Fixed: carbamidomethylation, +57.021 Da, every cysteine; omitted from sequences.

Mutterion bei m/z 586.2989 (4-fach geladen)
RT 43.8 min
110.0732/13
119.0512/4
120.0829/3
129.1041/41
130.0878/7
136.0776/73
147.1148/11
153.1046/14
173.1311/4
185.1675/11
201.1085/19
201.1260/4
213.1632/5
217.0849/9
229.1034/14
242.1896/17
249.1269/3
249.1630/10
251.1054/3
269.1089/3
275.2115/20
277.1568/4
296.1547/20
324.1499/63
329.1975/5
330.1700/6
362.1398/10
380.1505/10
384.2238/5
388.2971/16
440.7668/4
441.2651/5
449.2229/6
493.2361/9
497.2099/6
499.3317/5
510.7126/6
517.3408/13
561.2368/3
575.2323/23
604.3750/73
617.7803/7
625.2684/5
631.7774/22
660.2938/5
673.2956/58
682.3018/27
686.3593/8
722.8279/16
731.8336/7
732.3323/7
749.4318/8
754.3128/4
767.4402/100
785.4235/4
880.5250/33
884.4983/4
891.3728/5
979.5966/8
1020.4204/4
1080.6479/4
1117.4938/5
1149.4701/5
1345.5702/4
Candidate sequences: {"PMMHQEHEELTVLYSELKK": 0.99}
Modifications: none
Organism: Homo sapiens
Measured neutral mass: 2341.166 Da
Stretches of unproven order: P1-M2, M3-H4
Labelled peaks:
110.0732/13 [imm. H]
119.0512/4 [?]
120.0829/3 [?]
129.1041/41 [y1-H2O]
130.0878/7 [y1-NH3]
136.0776/73 [imm. Y]
147.1148/11 [y1]
153.1046/14 [?]
173.1311/4 [int TV-CO]
185.1675/11 [int VL-CO]
201.1085/19 [a2]
201.1260/4 [int TV]
213.1632/5 [int VL]
217.0849/9 [int SE]
229.1034/14 [b2]
242.1896/17 [int LK]
249.1269/3 [?]
249.1630/10 [int LY-CO]
251.1054/3 [int YS]
269.1089/3 [int MH]
275.2115/20 [y2]
277.1568/4 [int LY]
296.1547/20 [?]
324.1499/63 [?]
329.1975/5 [?]
330.1700/6 [int SEL]
362.1398/10 [int YSE-H2O]
380.1505/10 [int YSE]
384.2238/5 [y6++]
388.2971/16 [y3]
440.7668/4 [y7++]
441.2651/5 [?]
449.2229/6 [?]
493.2361/9 [int LYSE]
497.2099/6 [b4]
499.3317/5 [y4-H2O]
510.7126/6 [b8++]
517.3408/13 [y4]
561.2368/3 [?]
575.2323/23 [b9++]
604.3750/73 [y5]
617.7803/7 [?]
625.2684/5 [b5]
631.7774/22 [b10++]
660.2938/5 [?]
673.2956/58 [b11-H2O++]
682.3018/27 [b11++]
686.3593/8 [?]
722.8279/16 [b12-H2O++]
731.8336/7 [b12++]
732.3323/7 [b12++ isotope]
749.4318/8 [y6-H2O]
754.3128/4 [b6]
767.4402/100 [y6]
785.4235/4 [?]
880.5250/33 [y7]
884.4983/4 [?]
891.3728/5 [b7]
979.5966/8 [y8]
1020.4204/4 [b8]
1080.6479/4 [y9]
1117.4938/5 [?]
1149.4701/5 [b9]
1345.5702/4 [?]

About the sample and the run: The sample was obtained from Homo sapiens. The data were collected using HCD fragmentation.